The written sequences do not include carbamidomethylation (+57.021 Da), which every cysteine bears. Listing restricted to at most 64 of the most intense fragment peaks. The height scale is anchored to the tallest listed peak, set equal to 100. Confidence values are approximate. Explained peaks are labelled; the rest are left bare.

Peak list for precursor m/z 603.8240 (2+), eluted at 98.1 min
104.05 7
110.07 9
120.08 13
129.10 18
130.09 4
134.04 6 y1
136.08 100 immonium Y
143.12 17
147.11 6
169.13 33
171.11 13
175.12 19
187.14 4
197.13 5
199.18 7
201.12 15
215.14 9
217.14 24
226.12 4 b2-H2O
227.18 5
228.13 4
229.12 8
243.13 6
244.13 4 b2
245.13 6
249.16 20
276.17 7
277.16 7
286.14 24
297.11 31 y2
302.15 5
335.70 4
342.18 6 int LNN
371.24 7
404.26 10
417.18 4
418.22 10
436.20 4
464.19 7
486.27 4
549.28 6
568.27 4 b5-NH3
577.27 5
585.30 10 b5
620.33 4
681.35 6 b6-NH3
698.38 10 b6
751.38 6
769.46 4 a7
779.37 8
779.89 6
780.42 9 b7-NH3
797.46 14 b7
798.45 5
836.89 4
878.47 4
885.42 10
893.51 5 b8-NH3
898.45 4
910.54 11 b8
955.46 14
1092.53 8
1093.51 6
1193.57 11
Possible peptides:
  DKLNNLVLYD (confident, 99%)
Molecular formula: C54H87N13O18; Theoretical neutral mass: 1205.6292 Da; Mass error: +3.5 ppm; Bond coverage: 6 of 9; Source protein: 40S ribosomal protein S25 (DPMN_079627, A0A9D3YTG2); Termini: one end was not made by the enzyme; Order not shown by the fragments: D1-K2, L3-N5

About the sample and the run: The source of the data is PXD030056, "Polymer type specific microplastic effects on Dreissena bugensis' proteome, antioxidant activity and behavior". Sample source (organism): Dreissena rostriformis bugensis. Sample details: material: digestive gland. Cleaved with trypsin. Tandem mass spectra were obtained on Q Exactive HF-X.